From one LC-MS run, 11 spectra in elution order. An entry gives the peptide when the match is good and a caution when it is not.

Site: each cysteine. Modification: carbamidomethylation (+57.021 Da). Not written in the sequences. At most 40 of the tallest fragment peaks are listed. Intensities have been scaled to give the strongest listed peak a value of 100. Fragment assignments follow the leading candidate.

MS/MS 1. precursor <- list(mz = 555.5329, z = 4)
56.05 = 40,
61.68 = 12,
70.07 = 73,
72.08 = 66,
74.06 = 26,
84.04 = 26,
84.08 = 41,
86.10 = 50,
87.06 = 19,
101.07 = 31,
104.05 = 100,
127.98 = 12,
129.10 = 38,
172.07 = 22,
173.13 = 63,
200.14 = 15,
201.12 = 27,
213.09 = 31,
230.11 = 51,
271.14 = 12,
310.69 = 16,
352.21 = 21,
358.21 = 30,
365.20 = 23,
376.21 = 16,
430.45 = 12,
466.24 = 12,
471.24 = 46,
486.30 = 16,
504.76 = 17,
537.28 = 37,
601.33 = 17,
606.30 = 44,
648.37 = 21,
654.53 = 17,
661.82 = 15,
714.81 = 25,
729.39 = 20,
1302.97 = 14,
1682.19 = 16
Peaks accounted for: immonium P (70.07), immonium V (72.08), y1++ (74.06), immonium Q-NH3 (84.04), immonium K-NH3 (84.08), immonium L/I (86.10), immonium N (87.06), immonium Q (101.07), immonium M (104.05), b2++ (129.10), internal GN (172.07), internal PD (213.09), internal TQ (230.11), internal VGN (271.14), y3 (358.21), y7++ (365.20), y9++ (471.24), y4 (486.30), b8++ (504.76), y5 (601.33), y12++ (606.30), b5 (648.37), y13-NH3++ (661.82), y7 (729.39)
Possible identities: {"KKDYLMTQVGNPDGADKPNK": "90%"}
Calculated monoisotopic mass: 2218.1052 Da

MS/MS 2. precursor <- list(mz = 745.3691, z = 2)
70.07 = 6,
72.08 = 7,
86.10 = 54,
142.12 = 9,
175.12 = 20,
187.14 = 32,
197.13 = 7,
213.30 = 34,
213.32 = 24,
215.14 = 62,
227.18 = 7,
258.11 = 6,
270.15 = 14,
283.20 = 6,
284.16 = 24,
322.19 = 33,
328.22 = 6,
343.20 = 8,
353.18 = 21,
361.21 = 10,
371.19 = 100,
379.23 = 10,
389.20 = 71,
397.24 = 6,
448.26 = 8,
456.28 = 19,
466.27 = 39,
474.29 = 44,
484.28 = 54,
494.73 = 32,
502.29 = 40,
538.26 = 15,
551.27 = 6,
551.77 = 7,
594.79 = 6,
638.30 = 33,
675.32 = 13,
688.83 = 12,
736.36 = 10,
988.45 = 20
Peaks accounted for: immonium P (70.07), immonium L/I (86.10), y1 (175.12), a2 (187.14), b2-H2O (197.13), b2 (215.14), b3-H2O (284.16), y2 (322.19), a4 (361.21), b4-H2O (371.19), b4 (389.20), a5 (474.29), b5-H2O (484.28), y8++ (494.73), b5 (502.29), y4 (538.26), y9++ (551.27), y9++ iso1 (551.77), y10++ (594.79), y11++ (638.30), y5 (675.32), y12++ (688.83), p-H2O++ (736.36), y8 (988.45)
Possible identities: {"ITSSLPSEHSEFR": "99%"}
Calculated monoisotopic mass: 1488.7209 Da

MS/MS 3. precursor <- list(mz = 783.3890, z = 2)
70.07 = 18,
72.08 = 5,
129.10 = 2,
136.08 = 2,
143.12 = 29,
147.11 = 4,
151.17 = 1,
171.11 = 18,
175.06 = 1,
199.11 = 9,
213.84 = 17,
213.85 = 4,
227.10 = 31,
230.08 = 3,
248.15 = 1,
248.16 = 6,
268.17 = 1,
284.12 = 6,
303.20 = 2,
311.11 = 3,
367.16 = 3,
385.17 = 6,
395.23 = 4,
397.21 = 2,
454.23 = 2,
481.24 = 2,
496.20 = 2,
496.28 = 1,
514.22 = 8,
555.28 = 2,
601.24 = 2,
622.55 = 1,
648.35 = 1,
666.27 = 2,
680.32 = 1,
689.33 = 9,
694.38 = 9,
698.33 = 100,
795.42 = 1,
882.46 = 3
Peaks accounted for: immonium P (70.07), immonium V (72.08), y1-H2O (129.10), a2 (143.12), y1 (147.11), b2 (171.11), internal TP (199.11), internal PE (227.10), y2 (248.16), b3 (268.17), internal PEG (284.12), internal PEGT (385.17), y3 (395.23), b4 (397.21), b5 (454.23), y4 (496.28), internal PEGTE (514.22), b6 (555.28), internal PEGTES (601.24), y13-H2O++ (689.33), y6 (694.38), y13++ (698.33), y7 (795.42), y8 (882.46)
Possible identities: {"AVPEGTESTPTTFTK": "99%"}
Calculated monoisotopic mass: 1564.7621 Da

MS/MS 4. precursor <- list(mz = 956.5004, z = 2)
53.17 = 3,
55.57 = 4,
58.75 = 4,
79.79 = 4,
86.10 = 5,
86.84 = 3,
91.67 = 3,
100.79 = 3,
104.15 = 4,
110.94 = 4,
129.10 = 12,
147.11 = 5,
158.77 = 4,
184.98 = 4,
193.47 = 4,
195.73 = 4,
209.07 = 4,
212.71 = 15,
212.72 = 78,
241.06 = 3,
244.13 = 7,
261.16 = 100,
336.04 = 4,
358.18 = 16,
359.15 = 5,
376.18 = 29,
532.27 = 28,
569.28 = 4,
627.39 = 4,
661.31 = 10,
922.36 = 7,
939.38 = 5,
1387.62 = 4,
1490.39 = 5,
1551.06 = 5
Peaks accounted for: immonium L/I (86.10), y1-H2O (129.10), y1 (147.11), y2-NH3 (244.13), y2 (261.16), b3 (358.18), y3-NH3 (359.15), y3 (376.18), y5 (532.27), b5 (569.28), y6 (661.31)
Possible identities: {"NSRPNQSLLQIEGVDNK": "90%"}
Calculated monoisotopic mass: 1910.9810 Da

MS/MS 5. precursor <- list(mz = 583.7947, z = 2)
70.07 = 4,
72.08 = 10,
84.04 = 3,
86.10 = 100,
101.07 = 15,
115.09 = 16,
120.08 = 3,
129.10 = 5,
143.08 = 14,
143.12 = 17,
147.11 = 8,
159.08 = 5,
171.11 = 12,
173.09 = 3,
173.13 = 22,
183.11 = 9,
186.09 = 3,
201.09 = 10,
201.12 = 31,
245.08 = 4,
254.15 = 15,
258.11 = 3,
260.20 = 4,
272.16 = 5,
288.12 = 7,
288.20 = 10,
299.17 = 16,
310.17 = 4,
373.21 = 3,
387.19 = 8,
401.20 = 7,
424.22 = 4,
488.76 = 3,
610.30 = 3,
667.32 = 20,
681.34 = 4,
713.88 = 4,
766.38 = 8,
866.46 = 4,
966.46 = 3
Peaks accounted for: immonium V (72.08), immonium E-H2O (84.04), immonium L/I (86.10), y1-H2O (129.10), y1 (147.11), internal SA (159.08), internal AE-CO (173.09), a2 (173.13), b2-H2O (183.11), internal AE (201.09), b2 (201.12), b3-H2O (254.15), b3 (272.16), internal SAE (288.12), y2 (310.17), a4 (373.21), internal SAEV (387.19), b4 (401.20), y3 (424.22), y4 (610.30), y5 (667.32), y6 (766.38), y8 (966.46)
Possible identities: {"ISAEVGWNYK": "99%"}
Calculated monoisotopic mass: 1165.5768 Da

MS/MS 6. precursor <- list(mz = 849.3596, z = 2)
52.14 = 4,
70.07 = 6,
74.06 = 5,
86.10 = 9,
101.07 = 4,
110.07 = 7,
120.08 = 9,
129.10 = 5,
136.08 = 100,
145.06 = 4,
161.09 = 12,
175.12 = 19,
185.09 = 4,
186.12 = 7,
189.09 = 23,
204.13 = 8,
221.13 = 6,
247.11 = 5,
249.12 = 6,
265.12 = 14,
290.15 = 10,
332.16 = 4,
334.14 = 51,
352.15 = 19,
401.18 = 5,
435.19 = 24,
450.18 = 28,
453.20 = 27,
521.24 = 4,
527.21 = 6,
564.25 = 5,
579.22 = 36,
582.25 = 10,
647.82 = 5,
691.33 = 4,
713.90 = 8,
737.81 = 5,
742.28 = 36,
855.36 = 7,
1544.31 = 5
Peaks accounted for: a1 (74.06), immonium L/I (86.10), immonium Q (101.07), immonium F (120.08), immonium Y (136.08), a2 (161.09), y1 (175.12), b2 (189.09), internal TF-CO (221.13), internal YT-H2O (247.11), internal TF (249.12), internal YT (265.12), y2 (290.15), b3-H2O (334.14), b3 (352.15), b4-H2O (435.19), y3 (450.18), b4 (453.20), internal YTFD (527.21), y4 (579.22), b5-H2O (582.25), y5 (742.28), y6 (855.36)
Possible identities: {"TSYTFDQLYECDR": "99%"}
Calculated monoisotopic mass: 1696.7039 Da

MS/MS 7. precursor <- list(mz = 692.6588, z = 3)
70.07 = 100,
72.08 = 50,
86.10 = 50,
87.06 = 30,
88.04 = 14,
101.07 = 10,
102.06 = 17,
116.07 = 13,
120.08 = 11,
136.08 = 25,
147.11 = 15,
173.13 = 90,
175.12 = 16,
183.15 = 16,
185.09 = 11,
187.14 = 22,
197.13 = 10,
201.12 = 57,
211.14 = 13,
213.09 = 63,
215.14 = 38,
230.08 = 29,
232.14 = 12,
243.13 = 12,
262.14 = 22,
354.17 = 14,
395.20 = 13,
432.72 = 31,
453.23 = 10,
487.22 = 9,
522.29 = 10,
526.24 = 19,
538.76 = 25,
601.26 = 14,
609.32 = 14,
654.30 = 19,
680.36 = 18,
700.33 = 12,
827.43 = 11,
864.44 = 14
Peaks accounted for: immonium P (70.07), immonium V (72.08), immonium L/I (86.10), a1 (87.06), immonium D (88.04), immonium Q (101.07), immonium E (102.06), immonium Y (136.08), y1 (175.12), internal PL-CO (183.15), internal PD-CO (185.09), internal PL (211.14), internal PD (213.09), internal ND (230.08), y2 (232.14), y3 (395.20), y7++ (432.72), internal PPYE (487.22), y4 (526.24), y9++ (538.76), b5 (601.26), y5 (654.30), b6 (700.33), y7 (864.44)
Possible identities: {"NPPYEVNDAPDPLQMYGR": "90%"}
Calculated monoisotopic mass: 2074.9418 Da

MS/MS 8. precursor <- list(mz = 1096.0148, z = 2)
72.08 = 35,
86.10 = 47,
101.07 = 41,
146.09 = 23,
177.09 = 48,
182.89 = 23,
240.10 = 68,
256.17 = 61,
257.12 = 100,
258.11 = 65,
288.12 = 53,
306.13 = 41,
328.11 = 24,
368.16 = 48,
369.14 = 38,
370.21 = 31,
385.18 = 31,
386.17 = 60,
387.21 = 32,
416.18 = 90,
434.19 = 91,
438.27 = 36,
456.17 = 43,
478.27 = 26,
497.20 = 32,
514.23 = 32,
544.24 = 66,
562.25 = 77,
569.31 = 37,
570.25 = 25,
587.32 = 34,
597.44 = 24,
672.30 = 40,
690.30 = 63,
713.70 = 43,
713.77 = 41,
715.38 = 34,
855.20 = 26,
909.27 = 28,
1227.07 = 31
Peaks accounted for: immonium V (72.08), immonium L/I (86.10), immonium Q (101.07), y2 (177.09), internal QE-H2O (240.10), b3 (256.17), internal QQ (257.12), internal QE (258.11), y3-H2O (288.12), y3 (306.13), internal QQE-H2O (368.16), internal LQQ (370.21), internal QQQ (385.18), internal QQE (386.17), b4 (387.21), y4-H2O (416.18), y4 (434.19), internal QQQE (514.23), y5-H2O (544.24), y5 (562.25), b6-H2O (569.31), b6 (587.32), y6-H2O (672.30), y6 (690.30), b7 (715.38)
Possible identities: {"VGVMSIQDAGDSDLLQQQESA": "90%"}
Calculated monoisotopic mass: 2190.0110 Da

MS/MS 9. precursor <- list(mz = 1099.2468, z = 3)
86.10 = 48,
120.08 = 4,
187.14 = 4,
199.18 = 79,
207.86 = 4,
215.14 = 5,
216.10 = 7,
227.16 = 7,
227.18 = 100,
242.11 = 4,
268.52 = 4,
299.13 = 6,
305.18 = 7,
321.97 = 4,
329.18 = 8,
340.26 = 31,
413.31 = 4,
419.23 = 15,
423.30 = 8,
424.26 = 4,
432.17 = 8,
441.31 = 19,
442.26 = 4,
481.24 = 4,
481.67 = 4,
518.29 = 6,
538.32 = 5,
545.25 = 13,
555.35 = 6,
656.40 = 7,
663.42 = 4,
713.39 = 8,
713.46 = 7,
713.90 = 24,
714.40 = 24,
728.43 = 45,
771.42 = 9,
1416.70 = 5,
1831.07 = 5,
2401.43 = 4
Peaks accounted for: immonium L/I (86.10), immonium F (120.08), internal LT-CO (187.14), a2 (199.18), internal LT (215.14), internal TN (216.10), b2 (227.18), internal PGS (242.11), internal PGSG (299.13), y3 (305.18), internal LTN (329.18), b3 (340.26), a4 (413.31), y4 (419.23), b4-H2O (423.30), internal PIVN (424.26), internal TNTD (432.17), b4 (441.31), internal ILTN (442.26), y5 (518.29), b5-NH3 (538.32), b5 (555.35), b6 (656.40), y15++ (713.90), y15++ iso1 (714.40), y7 (728.43), b7 (771.42)
Possible identities: {"LILTNTDPTFPTHGDVFPGSGSLSIPIVNASK": "90%"}
Calculated monoisotopic mass: 3294.7136 Da

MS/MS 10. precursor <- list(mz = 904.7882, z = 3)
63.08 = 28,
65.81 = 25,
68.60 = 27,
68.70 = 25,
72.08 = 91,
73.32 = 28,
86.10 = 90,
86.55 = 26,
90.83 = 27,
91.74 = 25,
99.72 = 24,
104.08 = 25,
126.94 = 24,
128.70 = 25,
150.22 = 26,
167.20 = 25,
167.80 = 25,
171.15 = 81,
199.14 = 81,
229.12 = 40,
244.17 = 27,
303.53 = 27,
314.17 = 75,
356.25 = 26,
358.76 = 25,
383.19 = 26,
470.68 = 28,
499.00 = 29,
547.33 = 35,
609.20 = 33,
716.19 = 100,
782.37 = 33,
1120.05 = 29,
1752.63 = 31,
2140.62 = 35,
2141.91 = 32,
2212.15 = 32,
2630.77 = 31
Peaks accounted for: immonium V (72.08), immonium L/I (86.10), a2 (171.15), b2 (199.14), y2 (244.17), b3 (314.17)
Possible identities: {"VVDLSALCDALESDHLAGAAVDVFPK": "60%"}

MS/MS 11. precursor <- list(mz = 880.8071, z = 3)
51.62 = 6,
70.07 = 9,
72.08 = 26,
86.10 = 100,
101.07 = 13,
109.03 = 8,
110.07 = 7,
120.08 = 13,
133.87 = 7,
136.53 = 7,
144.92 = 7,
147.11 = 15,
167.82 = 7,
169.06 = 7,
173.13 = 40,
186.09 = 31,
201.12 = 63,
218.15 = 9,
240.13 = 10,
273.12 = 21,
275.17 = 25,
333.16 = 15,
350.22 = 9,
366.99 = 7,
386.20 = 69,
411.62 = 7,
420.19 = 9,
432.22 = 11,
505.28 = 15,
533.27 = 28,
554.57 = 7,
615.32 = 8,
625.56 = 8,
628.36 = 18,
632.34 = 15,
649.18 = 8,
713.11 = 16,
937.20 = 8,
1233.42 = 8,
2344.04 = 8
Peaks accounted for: immonium P (70.07), immonium V (72.08), immonium L/I (86.10), immonium Q (101.07), immonium H (110.07), immonium F (120.08), y1 (147.11), a2 (173.13), internal GQ (186.09), b2 (201.12), y2 (218.15), b3-H2O (240.13), internal SGQ (273.12), internal GQF (333.16), internal VLH (350.22), b4 (386.20), internal SGQF (420.19), internal GQFV (432.22), a5 (505.28), b5 (533.27), b6-NH3 (615.32), y6 (628.36), b6 (632.34)
Possible identities: {"LSGQFVEASEIVLHNFLQPELAAK": "90%"}
Calculated monoisotopic mass: 2639.3959 Da

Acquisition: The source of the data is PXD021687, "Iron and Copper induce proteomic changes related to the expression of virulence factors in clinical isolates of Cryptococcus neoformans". Material from Cryptococcus neoformans VNI was analysed. Conditions of this sample: strain: clinical isolate 2807 (VNI); material: cytoplasmic protein extract of yeast cells; medium: minimal medium. Digestion protease: trypsin. The experiment used Q Exactive HF as its mass spectrometer.